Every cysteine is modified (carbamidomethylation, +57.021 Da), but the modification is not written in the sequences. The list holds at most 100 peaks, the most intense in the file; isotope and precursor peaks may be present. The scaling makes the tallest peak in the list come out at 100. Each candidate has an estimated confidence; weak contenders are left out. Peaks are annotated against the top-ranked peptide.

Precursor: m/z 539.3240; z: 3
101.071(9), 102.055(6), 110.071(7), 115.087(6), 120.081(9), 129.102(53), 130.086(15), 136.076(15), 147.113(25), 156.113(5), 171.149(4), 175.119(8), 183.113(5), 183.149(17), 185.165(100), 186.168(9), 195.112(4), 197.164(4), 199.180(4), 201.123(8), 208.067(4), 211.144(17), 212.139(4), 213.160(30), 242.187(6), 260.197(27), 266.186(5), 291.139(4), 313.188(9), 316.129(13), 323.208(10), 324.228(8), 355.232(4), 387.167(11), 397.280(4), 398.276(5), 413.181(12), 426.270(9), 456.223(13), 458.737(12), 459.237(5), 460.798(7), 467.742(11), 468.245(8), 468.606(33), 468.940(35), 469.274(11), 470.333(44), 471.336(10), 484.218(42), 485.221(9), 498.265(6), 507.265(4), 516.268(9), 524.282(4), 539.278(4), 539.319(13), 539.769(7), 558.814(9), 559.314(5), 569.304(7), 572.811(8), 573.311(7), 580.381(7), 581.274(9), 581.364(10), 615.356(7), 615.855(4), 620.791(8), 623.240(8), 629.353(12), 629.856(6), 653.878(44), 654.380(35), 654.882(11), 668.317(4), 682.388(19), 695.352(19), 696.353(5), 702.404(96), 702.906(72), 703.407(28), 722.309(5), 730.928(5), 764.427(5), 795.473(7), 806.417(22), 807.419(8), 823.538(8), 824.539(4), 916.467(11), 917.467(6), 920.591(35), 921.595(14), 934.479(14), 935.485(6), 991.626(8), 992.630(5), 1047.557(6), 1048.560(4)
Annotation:
185.17 → a2
702.40 → y12++
702.91 → y12++ isotope
129.10 → y1-H2O
653.88 → y11++
470.33 → y4
484.22 → int. PPW[Dioxidation]A
468.94 → y12+++ isotope
654.38 → y11++ isotope
920.59 → y8
468.61 → y12+++
213.16 → b2
703.41 → y12++ 2nd isotope
260.20 → y2
147.11 → y1
130.09 → y1-NH3
921.60 → y8 isotope
539.32 → prec+++
413.18 → int. PPW[Dioxidation]
387.17 → int. PW[Dioxidation]A
469.27 → y12+++ 2nd isotope
654.88 → y11++ 2nd isotope
323.21 → int. PPK
581.36 → y5-NH3
471.34 → y4 isotope
581.27 → int. PPW[Dioxidation]AP
485.22 → int. PPW[Dioxidation]A isotope
101.07 → immonium Q
186.17 → a2 isotope
823.54 → y7
991.63 → y9
324.23 → int. PIL
460.80 → y8++
242.19 → y2-H2O
992.63 → y9 isotope
824.54 → y7 isotope
355.23 → y6-NH3++
Call: IVPPW[Dioxidation]APPKQPILK
Est. probability: 0.90
Elemental formula: C79H126N18O18
Error: +0.3 ppm
Intensity explained: 65%
Cleavages seen: 8 of 13
Source protein: Large ribosomal subunit protein mL45 (MRPL45, Q9BRJ2)
Organism: Homo sapiens
Observed mass: 1614.950 Da
Stretches of unproven order: I1-V2, P4-W5, P8-Q10, P11-I12

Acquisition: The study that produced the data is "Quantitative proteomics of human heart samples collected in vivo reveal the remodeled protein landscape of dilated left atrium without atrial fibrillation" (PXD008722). The origin of the sample is Homo sapiens. Conditions of this sample: material: right atrium biopsy; clinical group: mitral valve regurgitation; fraction: 7. Proteins were cut into peptides with trypsin. Precursors were fragmented using HCD; instrument: Q Exactive.